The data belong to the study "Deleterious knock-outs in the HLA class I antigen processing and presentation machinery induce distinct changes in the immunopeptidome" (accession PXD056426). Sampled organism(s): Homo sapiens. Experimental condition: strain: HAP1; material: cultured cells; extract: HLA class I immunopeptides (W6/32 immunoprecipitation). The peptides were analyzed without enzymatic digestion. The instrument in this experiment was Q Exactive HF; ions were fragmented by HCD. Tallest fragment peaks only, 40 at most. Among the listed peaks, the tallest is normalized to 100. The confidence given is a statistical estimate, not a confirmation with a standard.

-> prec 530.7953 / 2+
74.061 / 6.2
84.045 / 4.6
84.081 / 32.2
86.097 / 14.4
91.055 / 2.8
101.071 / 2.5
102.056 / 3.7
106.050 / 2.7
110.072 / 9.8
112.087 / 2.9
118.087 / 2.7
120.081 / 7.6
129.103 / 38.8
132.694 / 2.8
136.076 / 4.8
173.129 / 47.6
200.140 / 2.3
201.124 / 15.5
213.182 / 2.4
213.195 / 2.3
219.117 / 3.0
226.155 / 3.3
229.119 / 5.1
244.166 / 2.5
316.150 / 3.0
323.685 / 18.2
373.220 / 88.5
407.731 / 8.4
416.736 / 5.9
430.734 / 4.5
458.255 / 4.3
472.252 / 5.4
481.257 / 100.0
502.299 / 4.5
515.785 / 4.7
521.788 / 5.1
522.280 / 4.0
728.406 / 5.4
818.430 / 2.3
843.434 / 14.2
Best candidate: SLDSRVREV
Confidence: 0.99
Modified residues: none | Molecular formula: C43H77N15O16 | Calculated monoisotopic mass: 1059.5673 Da | Precursor error: +8.3 ppm | Intensity explained: 48% | Cleavages seen: 5 of 8 | Neutral mass: 1059.576 Da | Residues whose order the peaks leave open: S1-L2, S4-R5, V6-R7
Peak labels: Imm-E-H2O = 84.045; Imm-L/I = 86.097; Imm-E = 102.056; Imm-R-NH3 = 112.087; y1 = 118.087; a2 = 173.129; b2 = 201.124; y2-H2O = 229.119; b3 = 316.150; y6^2+ = 373.220; b7^2+ = 407.731; y7^2+ = 430.734; b8^2+ = 472.252; y4 = 502.299; precursor-H2O^2+ = 521.788; precursor-NH3^2+ = 522.280; y6-NH3 = 728.406; y7-NH3 = 843.434